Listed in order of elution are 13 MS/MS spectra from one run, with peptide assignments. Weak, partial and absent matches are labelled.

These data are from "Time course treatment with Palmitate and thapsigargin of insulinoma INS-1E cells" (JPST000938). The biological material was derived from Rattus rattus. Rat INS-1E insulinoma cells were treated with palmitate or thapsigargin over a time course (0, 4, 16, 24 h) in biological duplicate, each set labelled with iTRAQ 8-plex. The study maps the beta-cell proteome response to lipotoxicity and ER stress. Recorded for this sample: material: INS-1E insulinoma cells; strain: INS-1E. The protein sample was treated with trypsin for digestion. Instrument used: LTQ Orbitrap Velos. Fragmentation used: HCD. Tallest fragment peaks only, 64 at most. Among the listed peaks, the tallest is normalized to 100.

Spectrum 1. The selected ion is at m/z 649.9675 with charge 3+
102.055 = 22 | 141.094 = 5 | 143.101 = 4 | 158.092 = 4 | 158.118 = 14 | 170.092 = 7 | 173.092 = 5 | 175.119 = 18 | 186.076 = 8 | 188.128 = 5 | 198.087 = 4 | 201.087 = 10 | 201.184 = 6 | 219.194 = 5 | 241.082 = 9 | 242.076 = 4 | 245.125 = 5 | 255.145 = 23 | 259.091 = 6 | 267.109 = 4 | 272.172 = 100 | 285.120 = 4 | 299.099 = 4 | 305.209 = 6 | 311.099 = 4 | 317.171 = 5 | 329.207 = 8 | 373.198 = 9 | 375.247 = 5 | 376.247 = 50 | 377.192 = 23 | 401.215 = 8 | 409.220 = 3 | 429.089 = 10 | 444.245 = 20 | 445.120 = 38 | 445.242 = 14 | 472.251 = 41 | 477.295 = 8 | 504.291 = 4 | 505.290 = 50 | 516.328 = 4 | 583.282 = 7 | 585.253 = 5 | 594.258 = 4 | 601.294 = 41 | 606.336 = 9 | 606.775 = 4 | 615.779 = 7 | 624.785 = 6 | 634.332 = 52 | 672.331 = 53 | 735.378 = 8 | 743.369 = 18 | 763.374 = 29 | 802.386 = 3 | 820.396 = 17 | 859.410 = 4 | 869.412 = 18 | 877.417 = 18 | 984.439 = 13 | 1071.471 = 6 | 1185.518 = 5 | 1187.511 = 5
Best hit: (itraq8)-AEEEGGSDGS(-h2o)AAEAEPR (confidence 80%) or (itraq8)-AEEEGGSD(-h2o)GSAAEAEPR (confidence 5%)
Protein: Eukaryotic translation initiation factor 3 subunit B (Eif3b, Q4G061) | Measured neutral mass: 1946.881 Da
What each peak is for the first candidate: y(2) 272.172 | y(6) 672.331 | b(3) 634.332 | b(2) 505.290 | b(1) 376.247 | y(4) 472.251 | y(5) 601.294 | b(4) 763.374 | y(2)-NH3 255.145 | imm. E 102.055 | y(1) 175.119 | y(7) 743.369 | b(6) 877.417 | y(9) 869.412 | b(5) 820.396 | y(10) 984.439 | AE internal 201.087 | EE-H2O internal 241.082 | a(3) 606.336 | y(3) 401.215 | a(2) 477.295 | a(4) 735.378 | y(5)-H2O 583.282 | EE internal 259.091 | y(11) 1071.471 | tag ion 305.209 | y(13) 1185.518 | AE-CO internal 173.092 | b(10)-H2O 1187.511 | y(1)-NH3 158.092 | b(6)-H2O 859.410 | DGS(-h2o) internal 242.076 | GS(-h2o)A internal 198.087 | b(5)-H2O 802.386

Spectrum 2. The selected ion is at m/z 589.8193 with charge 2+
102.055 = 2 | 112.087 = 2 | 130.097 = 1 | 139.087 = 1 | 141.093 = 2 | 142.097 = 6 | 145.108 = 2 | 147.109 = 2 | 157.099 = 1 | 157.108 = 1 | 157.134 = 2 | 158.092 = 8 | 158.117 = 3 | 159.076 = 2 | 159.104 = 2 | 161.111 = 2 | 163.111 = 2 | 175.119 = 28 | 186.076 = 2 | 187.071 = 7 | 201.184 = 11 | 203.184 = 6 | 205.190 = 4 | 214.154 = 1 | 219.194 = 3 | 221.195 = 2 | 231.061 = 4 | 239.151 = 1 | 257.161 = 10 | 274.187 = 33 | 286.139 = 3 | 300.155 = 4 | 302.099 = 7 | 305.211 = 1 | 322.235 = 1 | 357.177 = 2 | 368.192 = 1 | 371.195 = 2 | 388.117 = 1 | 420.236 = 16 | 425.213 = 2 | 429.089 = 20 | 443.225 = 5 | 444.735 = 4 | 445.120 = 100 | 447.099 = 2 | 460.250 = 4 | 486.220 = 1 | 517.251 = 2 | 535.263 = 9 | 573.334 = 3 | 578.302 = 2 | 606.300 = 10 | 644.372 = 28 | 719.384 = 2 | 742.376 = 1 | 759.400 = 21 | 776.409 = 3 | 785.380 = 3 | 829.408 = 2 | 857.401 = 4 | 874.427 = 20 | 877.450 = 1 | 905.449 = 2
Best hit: (itraq8)-N(deam)DAIGEVR (confidence 99%)
Explained intensity: 48% | Protein: Synaptotagmin-5 (Syt5, P47861) | Measured neutral mass: 1177.624 Da | Order not fixed by the main ion series: none
What each peak is: y(2) 274.187 | y(6) 644.372 | y(1) 175.119 | y(7) 759.400 | b(1) 420.236 | b(3) 606.300 | y(2)-NH3 257.161 | b(2) 535.263 | y(1)-NH3 158.092 | DA internal 187.071 | y(4)-NH3 443.225 | y(4) 460.250 | DAI internal 300.155 | b(5) 776.409 | y(5) 573.334 | GEV internal 286.139 | b(6) 905.449 | imm. R-NH3 112.087 | y(7)-H2O^2 371.195 | DAIG internal 357.177 | b(4) 719.384 | DA-CO internal 159.076 | b(2)-H2O 517.251 | a(3) 578.302 | imm. E 102.055 | y(1)-H2O 157.108 | tag ion 305.211 | y(7)-NH3 742.376 | a(6) 877.450

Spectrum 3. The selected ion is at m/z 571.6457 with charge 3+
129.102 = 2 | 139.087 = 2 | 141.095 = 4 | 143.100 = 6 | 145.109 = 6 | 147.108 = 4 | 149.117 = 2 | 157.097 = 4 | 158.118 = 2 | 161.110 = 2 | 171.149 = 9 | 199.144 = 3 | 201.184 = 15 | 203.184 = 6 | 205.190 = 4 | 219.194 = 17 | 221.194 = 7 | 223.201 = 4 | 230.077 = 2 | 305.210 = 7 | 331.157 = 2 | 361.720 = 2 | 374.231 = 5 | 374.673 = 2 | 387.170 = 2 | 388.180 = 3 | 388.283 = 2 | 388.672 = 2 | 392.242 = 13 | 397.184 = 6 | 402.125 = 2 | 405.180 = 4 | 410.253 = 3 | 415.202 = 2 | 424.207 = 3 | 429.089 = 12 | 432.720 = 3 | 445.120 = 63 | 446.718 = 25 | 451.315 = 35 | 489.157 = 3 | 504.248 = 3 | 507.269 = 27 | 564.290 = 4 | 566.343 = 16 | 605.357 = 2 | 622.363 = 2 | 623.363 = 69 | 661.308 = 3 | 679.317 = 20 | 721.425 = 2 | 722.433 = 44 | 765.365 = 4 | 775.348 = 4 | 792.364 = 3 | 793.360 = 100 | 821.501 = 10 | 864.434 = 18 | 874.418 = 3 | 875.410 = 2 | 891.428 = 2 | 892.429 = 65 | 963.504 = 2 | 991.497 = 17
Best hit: (itraq8)-SN(deam)GDNVVVGDK(itraq8) (confidence 99%)
Explained intensity: 68% | Protein: Inositol 1,4,5-trisphosphate-gated calcium channel ITPR3 (Itpr3, Q63269) | Measured neutral mass: 1711.915 Da | Order not fixed by the main ion series: none
What each peak is: b(5) 793.360 | y(3) 623.363 | b(6) 892.429 | y(4) 722.433 | y(1) 451.315 | b(2) 507.269 | b(4) 679.317 | a(6) 864.434 | b(7) 991.497 | y(2) 566.343 | b(1) 392.242 | y(5) 821.501 | VV-CO internal 171.149 | tag ion 305.210 | b(3) 564.290 | b(5)-H2O 775.348 | a(5) 765.365 | VG internal 157.097 | VV internal 199.144 | b(4)-H2O 661.308 | b(6)-H2O 874.418 | a(7) 963.504 | N(deam)GDN internal 402.125 | VG-CO internal 129.102 | y(4)^2 361.720 | b(6)-H2O isotope 875.410 | y(3)-H2O 605.357 | DN internal 230.077

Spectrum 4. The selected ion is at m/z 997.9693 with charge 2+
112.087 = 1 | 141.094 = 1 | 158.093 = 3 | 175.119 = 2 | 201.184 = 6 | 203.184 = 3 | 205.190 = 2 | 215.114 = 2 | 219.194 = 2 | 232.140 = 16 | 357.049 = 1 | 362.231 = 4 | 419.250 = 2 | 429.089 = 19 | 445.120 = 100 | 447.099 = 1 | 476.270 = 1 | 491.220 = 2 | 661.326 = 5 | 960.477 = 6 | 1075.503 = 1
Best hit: (itraq8)-GGGGSGQDN(deam)GLEGLGSDGR (confidence 90%)
Explained intensity: 25% | Measured neutral mass: 1993.924 Da | Order not fixed by the main ion series: G4-D8, G10-E12, G13-L14, G15-D17
What each peak is: y(2) 232.140 | y(10) 960.477 | y(7) 661.326 | b(1) 362.231 | y(1)-NH3 158.093 | y(1) 175.119 | y(5) 491.220 | y(2)-NH3 215.114 | b(2) 419.250 | imm. R-NH3 112.087 | b(3) 476.270 | y(11) 1075.503

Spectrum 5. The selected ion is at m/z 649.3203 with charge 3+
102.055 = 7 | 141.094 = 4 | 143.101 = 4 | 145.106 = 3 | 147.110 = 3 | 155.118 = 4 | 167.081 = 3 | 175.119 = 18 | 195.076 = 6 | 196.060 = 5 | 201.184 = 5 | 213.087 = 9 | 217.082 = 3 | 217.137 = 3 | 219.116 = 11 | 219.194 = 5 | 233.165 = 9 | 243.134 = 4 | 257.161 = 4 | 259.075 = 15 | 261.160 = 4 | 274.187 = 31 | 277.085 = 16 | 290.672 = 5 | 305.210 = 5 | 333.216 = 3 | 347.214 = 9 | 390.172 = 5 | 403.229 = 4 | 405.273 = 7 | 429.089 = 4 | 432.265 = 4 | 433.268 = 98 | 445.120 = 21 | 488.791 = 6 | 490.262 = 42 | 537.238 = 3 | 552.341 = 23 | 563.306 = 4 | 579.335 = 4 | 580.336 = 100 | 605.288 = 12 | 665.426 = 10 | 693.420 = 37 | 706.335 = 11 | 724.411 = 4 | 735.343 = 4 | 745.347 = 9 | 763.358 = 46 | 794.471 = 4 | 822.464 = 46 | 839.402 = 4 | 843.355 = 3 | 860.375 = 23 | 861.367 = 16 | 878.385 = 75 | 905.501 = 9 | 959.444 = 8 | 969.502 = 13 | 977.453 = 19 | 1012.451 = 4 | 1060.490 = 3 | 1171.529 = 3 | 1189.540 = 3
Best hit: (itraq8)-QFIEM(ox)VN(deam)GTDSEVR (confidence 99%)
Explained intensity: 83% | Measured neutral mass: 1944.939 Da | Order not fixed by the main ion series: none
What each peak is: b(2) 580.336 | b(1) 433.268 | y(8) 878.385 | b(4) 822.464 | y(7) 763.358 | y(4) 490.262 | b(3) 693.420 | y(2) 274.187 | a(2) 552.341 | y(8)-H2O 860.375 | y(9) 977.453 | y(1) 175.119 | y(8)-H2O isotope 861.367 | EM(ox) internal 277.085 | EM(ox)-H2O internal 259.075 | b(5) 969.502 | y(5) 605.288 | y(6) 706.335 | a(3) 665.426 | FI-CO internal 233.165 | y(7)-H2O 745.347 | b(5)-CH4SO 905.501 | y(9)-H2O 959.444 | a(1) 405.273 | imm. E 102.055 | tag ion 305.210 | IEM(ox) internal 390.172 | y(2)-NH3 257.161 | IE internal 243.134 | FI internal 261.160 | a(4) 794.471 | y(3) 403.229 | y(10)-CH4SO 1060.490 | FIEM(ox) internal 537.238 | y(11)-CH4SO 1189.540 | TD internal 217.082

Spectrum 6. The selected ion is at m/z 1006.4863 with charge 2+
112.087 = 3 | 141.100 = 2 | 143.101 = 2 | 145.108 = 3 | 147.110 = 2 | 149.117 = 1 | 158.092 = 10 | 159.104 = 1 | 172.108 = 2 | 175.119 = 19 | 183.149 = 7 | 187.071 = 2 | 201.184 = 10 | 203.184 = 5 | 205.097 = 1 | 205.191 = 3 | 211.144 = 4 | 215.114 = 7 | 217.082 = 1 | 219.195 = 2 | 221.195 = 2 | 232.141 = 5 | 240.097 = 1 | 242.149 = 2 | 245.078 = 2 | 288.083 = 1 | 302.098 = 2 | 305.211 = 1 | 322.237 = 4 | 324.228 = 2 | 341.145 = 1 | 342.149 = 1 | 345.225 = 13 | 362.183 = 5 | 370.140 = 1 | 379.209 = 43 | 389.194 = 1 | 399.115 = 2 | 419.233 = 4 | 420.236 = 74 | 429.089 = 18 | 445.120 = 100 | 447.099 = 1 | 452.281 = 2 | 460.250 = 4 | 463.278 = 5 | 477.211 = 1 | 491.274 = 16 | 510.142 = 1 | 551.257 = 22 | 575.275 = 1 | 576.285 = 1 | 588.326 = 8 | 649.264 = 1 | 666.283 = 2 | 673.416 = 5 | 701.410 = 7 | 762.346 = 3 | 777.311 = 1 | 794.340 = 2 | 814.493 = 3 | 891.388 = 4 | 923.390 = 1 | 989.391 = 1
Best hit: (itraq8)-DAPILQM(ox)EQN(deam)GDFGR (confidence 99%)
Explained intensity: 56% | Protein: La ribonucleoprotein 4 (Larp4, A0A8I6ABX4) | Measured neutral mass: 2010.958 Da | Order not fixed by the main ion series: Q6-M7, G11-D12
What each peak is: b(1) 420.236 | y(3) 379.209 | y(5) 551.257 | y(1) 175.119 | b(2) 491.274 | y(1)-NH3 158.092 | b(3) 588.326 | y(2)-NH3 215.114 | b(4) 701.410 | PI-CO internal 183.149 | a(2) 463.278 | a(4) 673.416 | y(2) 232.141 | y(3)-NH3 362.183 | PI internal 211.144 | imm. R-NH3 112.087 | b(5) 814.493 | y(7) 794.340 | PIL internal 324.228 | LQ internal 242.149 | PILQ internal 452.281 | y(6) 666.283 | y(4)-NH3 477.211 | N(deam)GD internal 288.083 | tag ion 305.211 | y(7)-NH3 777.311 | y(8) 923.390 | FG internal 205.097 | y(6)-NH3 649.264

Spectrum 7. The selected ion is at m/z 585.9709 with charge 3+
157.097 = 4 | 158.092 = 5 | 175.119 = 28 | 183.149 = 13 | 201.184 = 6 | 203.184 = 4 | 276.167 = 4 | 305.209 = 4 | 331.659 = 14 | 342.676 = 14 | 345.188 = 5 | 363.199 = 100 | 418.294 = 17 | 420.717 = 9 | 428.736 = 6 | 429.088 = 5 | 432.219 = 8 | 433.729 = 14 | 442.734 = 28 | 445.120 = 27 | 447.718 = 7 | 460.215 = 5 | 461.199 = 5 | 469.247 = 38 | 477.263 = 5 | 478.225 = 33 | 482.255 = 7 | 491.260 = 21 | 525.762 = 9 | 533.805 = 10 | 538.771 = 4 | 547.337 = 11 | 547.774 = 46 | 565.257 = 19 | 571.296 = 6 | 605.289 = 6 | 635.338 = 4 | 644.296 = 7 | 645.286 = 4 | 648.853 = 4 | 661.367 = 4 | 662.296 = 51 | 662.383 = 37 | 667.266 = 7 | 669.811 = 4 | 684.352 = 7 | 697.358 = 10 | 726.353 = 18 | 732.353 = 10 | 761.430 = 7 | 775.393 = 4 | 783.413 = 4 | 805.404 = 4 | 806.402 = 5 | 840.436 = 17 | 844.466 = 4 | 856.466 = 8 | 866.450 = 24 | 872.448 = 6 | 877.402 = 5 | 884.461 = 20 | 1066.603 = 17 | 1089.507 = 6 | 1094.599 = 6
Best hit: (itraq8)-IEDVTPIPSDSTR plus a sodium ion in place of a proton (+21.982 Da), site not determined (confidence 90%)
Protein: Small ribosomal subunit protein uS11 (Rps14, P13471) | Measured neutral mass: 1754.891 Da
What each peak is: y(3) 363.199 | y(4) 478.225 | y(1) 175.119 | b(5)-H2O 866.450 | b(5) 884.461 | y(5) 565.257 | a(7) 1066.603 | b(1) 418.294 | y(6)^2 331.659 | b(2) 547.337 | a(5) 856.466 | b(3) 684.352 | y(6)-H2O 644.296 | y(11)^2 605.289 | y(8) 872.448 | b(7) 1094.599 | y(4)-NH3 461.199 | y(4)-H2O 460.215 | y(1)-NH3 158.092 | y(3)-H2O 345.188 | b(4) 783.413 | y(12)^2 669.811 | tag ion 305.209 | y(2) 276.167 | y(6)-NH3 645.286 | y(7) 775.393

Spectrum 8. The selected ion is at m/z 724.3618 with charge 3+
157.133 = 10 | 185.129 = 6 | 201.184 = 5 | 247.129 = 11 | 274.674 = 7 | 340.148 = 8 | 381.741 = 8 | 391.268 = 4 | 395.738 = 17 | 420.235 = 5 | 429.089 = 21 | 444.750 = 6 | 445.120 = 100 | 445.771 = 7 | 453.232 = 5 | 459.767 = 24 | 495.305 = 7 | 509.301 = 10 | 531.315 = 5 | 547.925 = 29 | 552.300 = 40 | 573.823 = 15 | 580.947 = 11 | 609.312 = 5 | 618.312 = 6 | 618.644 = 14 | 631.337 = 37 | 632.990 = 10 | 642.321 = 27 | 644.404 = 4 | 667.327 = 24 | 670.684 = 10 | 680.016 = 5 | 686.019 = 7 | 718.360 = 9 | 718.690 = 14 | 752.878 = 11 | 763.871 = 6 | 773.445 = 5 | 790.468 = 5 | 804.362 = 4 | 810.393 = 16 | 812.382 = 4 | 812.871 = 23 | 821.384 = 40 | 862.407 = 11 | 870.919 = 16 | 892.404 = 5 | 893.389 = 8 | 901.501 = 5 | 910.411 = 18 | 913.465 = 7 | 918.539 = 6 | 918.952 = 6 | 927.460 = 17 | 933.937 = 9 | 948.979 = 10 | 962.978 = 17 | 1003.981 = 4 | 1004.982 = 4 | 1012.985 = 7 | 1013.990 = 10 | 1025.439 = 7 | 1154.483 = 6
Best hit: (itraq8)-SRLEQVEDQDDVIALD + a sodium ion in place of a proton (+21.982 Da) (site open) (confidence 90%)
Protein: SUMO-activating enzyme subunit 2 (Uba2, B1WC32) | Measured neutral mass: 2170.064 Da
What each peak is: b(11)^2 821.384 | b(8)^2 631.337 | b(5)^2 459.767 | y(6) 667.327 | b(11)-NH3^2 812.871 | y(8) 910.411 | b(14)^2 962.978 | b(13)^2 927.460 | b(4)^2 395.738 | b(12)^2 870.919 | b(7)^2 573.823 | prec-NH3^3 718.690 | b(12)-NH3^2 862.407 | y(2) 247.129 | b(10)^2 752.878 | b(6)^2 509.301 | IA-CO internal 157.133 | prec-H2O^3 718.360 | y(8)-NH3 893.389 | b(2)^2 274.674 | y(9) 1025.439 | b(13)-NH3^2 918.952 | IA internal 185.129 | y(10) 1154.483 | b(4) 790.468 | b(4)-NH3 773.445 | b(2)-NH3 531.315 | y(8)-H2O 892.404 | b(5)-NH3 901.501 | b(3)-NH3 644.404 | b(11)-H2O^2 812.382

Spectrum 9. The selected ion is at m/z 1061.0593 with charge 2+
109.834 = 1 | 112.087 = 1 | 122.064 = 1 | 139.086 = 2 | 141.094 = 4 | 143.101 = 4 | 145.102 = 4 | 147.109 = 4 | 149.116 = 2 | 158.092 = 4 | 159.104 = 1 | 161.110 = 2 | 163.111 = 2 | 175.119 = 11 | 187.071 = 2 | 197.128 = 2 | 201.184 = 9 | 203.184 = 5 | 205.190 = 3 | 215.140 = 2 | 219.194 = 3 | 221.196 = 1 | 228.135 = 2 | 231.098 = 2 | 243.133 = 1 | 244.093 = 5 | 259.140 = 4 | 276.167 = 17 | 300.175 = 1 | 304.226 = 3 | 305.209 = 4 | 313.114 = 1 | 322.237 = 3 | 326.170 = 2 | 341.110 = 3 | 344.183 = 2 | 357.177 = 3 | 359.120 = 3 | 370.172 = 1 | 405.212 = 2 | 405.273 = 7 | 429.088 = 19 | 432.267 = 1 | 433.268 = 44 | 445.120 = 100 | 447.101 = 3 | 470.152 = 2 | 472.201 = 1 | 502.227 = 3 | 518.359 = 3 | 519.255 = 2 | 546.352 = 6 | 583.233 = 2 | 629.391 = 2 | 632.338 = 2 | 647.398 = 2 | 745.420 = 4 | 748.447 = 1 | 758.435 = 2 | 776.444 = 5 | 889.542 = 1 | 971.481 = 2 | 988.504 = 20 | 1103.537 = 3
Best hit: (itraq8)-QITELEN(deam)GGEILNETR (confidence 60%) or (itraq8)-QITELENGGEILNETR picked at isotope +1 (confidence 30%)
Measured neutral mass: 2120.104 Da
What each peak is for the first candidate: b(1) 433.268 | y(9) 988.504 | y(2) 276.167 | y(1) 175.119 | a(1) 405.273 | b(2) 546.352 | b(4) 776.444 | NE internal 244.093 | y(6) 745.420 | tag ion 305.209 | y(1)-NH3 158.092 | y(2)-NH3 259.140 | y(4)-NH3 502.227 | LNE internal 357.177 | EN(deam)GG internal 359.120 | y(10) 1103.537 | a(2) 518.359 | TE internal 231.098 | b(3)-H2O 629.391 | GE internal 187.071 | b(3) 647.398 | y(3) 405.212 | y(4) 519.255 | y(5) 632.338 | IT-H2O internal 197.128 | y(9)-NH3 971.481 | b(4)-H2O 758.435 | ITE-H2O internal 326.170 | LN internal 228.135 | IT internal 215.140 | ITE internal 344.183 | EL internal 243.133 | b(5) 889.542 | a(4) 748.447 | imm. R-NH3 112.087

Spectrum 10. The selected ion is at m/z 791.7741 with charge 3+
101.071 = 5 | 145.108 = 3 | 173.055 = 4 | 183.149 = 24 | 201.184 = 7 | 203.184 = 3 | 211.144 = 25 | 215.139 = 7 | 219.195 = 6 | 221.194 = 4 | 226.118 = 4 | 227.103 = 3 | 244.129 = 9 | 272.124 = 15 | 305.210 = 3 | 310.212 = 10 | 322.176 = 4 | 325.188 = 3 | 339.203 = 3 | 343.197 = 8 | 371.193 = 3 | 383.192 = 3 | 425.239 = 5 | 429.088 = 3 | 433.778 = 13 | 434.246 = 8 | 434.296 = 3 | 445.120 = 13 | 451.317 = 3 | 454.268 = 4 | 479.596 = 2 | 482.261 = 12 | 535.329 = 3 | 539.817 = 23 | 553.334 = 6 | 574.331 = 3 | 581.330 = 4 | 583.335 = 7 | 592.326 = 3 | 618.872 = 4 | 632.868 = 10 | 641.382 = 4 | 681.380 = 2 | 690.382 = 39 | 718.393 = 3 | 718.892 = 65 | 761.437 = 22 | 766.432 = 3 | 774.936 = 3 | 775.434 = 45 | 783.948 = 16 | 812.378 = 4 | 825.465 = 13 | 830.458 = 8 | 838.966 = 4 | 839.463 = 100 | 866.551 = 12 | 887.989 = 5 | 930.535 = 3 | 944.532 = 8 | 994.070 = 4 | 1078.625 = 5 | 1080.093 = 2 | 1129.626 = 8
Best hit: (itraq8)-EK(itraq8)PDSVDGLQPLVN(deam)GVP (confidence 90%)
Explained intensity: 73% | Protein: Fragile X messenger ribonucleoprotein 1 (Fmr1, Q80WE1) | Measured neutral mass: 2372.300 Da | Order not fixed by the main ion series: E1-K2, P3-D4, N14-G15
What each peak is: b(10)^2 839.463 | b(8)^2 718.892 | b(9)^2 775.434 | b(7)^2 690.382 | PL internal 211.144 | PL-CO internal 183.149 | b(4)^2 539.817 | VDG internal 272.124 | b(2)^2 433.778 | PLVN(deam)G internal 482.261 | b(2) 866.551 | PLV internal 310.212 | b(6)^2 632.868 | b(16)^2 1129.626 | b(10)-H2O^2 830.458 | b(12)^2 944.532 | b(5)^2 583.335 | y(2) 215.139 | b(4) 1078.625 | PLVN(deam) internal 425.239 | imm. Q 101.071 | b(11)^2 887.989 | QP internal 226.118 | PLVN(deam)GV internal 581.330 | DG internal 173.055 | b(13)^2 994.070 | VN(deam)GV internal 371.193 | b(9)-H2O^2 766.432 | LQP internal 339.203 | b(5)-H2O^2 574.331 | tag ion 305.210 | b(15)^2 1080.093 | b(7)-H2O^2 681.380

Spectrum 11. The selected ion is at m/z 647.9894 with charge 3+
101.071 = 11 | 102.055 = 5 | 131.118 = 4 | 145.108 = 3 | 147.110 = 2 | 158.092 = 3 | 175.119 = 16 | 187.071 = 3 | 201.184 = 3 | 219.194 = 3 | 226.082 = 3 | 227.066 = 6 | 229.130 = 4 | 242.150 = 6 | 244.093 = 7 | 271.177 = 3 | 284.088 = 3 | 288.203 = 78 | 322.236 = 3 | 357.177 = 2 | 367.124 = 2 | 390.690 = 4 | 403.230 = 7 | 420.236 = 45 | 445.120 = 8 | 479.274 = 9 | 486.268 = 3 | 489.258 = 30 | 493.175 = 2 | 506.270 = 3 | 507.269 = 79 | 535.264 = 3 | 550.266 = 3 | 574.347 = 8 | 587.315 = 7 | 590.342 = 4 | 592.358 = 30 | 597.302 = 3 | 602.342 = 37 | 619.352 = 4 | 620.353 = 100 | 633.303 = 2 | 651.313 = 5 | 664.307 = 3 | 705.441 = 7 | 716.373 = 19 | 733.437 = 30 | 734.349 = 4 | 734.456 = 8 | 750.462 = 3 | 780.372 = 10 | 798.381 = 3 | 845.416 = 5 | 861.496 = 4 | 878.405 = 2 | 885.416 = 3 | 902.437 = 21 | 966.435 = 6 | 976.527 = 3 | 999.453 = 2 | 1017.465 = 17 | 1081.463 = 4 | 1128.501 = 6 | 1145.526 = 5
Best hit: (itraq8)-DSLLQDGE(-h2o)FTM(ox)DLR (confidence 65%) or (itraq8)-DSLLQDGEFT(-h2o)M(ox)DLR (confidence 20%)
Protein: Profilin-1 (Pfn1, P62963) | Measured neutral mass: 1940.946 Da
What each peak is for the first candidate: b(3) 620.353 | b(2) 507.269 | y(2) 288.203 | b(1) 420.236 | b(3)-H2O 602.342 | a(3) 592.358 | b(2)-H2O 489.258 | b(4) 733.437 | y(8)-CH4SO 902.437 | y(9)-CH4SO 1017.465 | y(1) 175.119 | imm. Q 101.071 | y(6)-H2O 780.372 | a(2) 479.274 | a(4) 705.441 | QD internal 244.093 | y(5)-CH4SO 587.315 | y(3) 403.230 | LQ internal 242.150 | y(8) 966.435 | y(7)-CH4SO 845.416 | y(5) 651.313 | y(10)-CH4SO 1145.526 | y(6)-H2O^2 390.690 | y(9) 1081.463 | b(5) 861.496 | y(2)-NH3 271.177 | y(4) 550.266 | y(4)-CH4SO 486.268 | y(1)-NH3 158.092 | b(6) 976.527 | y(6) 798.381 | DGE(-h2o) internal 284.088 | LQD internal 357.177 | y(5)-H2O 633.303

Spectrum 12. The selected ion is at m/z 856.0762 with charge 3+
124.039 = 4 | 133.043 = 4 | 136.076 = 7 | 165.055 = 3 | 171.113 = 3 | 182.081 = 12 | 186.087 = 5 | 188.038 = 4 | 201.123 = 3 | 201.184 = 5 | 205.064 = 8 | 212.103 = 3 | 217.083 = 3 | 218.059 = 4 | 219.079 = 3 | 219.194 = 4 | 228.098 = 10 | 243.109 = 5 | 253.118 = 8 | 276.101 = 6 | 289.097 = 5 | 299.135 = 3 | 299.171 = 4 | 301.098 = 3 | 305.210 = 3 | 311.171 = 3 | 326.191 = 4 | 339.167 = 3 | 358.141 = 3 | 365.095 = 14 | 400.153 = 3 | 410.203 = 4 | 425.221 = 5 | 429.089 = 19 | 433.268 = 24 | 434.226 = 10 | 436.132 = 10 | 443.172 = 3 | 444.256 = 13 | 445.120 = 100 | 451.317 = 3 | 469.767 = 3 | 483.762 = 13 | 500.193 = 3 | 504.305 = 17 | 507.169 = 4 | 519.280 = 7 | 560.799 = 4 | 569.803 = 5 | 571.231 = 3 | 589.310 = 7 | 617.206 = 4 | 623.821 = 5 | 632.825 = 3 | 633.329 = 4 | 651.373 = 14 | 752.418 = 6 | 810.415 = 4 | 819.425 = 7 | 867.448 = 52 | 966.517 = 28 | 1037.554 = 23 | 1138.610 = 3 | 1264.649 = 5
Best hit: (itraq8)-QAFTDVATGSLGQGLGAAC(cam)GM(ox)AY (confidence 99%)
Explained intensity: 45% | Protein: Transketolase (Tkt, P50137) | Measured neutral mass: 2565.207 Da | Order not fixed by the main ion series: G9-A18, C19-G20
What each peak is: b(5) 867.448 | b(6) 966.517 | b(1) 433.268 | b(7) 1037.554 | b(2) 504.305 | b(3) 651.373 | C(cam)GM(ox) internal 365.095 | y(1) 182.081 | AC(cam)GM(ox) internal 436.132 | y(2) 253.118 | imm. Y 136.076 | b(4) 752.418 | GM(ox)A internal 276.101 | AC(cam)G internal 289.097 | b(10)-H2O 1264.649 | GQG internal 243.109 | y(5) 617.206 | imm. C(cam) 133.043 | LGQ internal 299.171 | y(3) 400.153 | tag ion 305.210 | b(8) 1138.610

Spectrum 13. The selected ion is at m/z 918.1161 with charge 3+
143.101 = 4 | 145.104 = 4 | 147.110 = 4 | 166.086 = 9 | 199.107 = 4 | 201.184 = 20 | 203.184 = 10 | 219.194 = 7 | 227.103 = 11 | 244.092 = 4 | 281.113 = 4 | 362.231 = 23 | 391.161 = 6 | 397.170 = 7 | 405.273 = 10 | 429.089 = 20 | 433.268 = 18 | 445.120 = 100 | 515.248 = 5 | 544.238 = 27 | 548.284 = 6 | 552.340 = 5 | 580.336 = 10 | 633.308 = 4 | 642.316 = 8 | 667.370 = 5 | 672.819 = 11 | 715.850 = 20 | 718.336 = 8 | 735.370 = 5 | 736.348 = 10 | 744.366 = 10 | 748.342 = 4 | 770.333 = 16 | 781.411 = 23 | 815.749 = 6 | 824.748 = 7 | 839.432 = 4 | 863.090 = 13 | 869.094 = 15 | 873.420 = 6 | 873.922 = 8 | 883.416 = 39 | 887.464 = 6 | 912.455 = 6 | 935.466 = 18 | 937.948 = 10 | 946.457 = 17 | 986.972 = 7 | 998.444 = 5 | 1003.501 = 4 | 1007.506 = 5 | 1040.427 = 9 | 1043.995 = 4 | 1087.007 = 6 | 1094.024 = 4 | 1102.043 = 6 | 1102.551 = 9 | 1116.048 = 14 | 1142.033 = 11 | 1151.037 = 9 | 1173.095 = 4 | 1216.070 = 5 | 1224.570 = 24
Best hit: (itraq8)-GAFSNPESLDLYRDIPELQDF + a sodium ion in place of a proton (+21.982 Da) (site open) (confidence 90%)
Protein: Acetoacetyl-CoA synthetase (Aacs, Q9JMI1) | Measured neutral mass: 2751.326 Da
What each peak is: y(7) 883.416 | b(5) 781.411 | b(1) 362.231 | y(11)^2 715.850 | b(14)^2 935.466 | b(2) 433.268 | y(6) 770.333 | b(17)^2 1116.048 | b(3) 580.336 | a(2) 405.273 | y(15)^2 937.948 | y(1) 166.086 | y(14)^2 isotope 873.922 | y(14)^2 873.420 | y(3)-H2O 391.161 | DLYR internal 548.284 | y(18)^2 1087.007 | b(7) 1007.506 | y(8) 998.444 | b(4) 667.370 | a(3) 552.340 | y(2) 281.113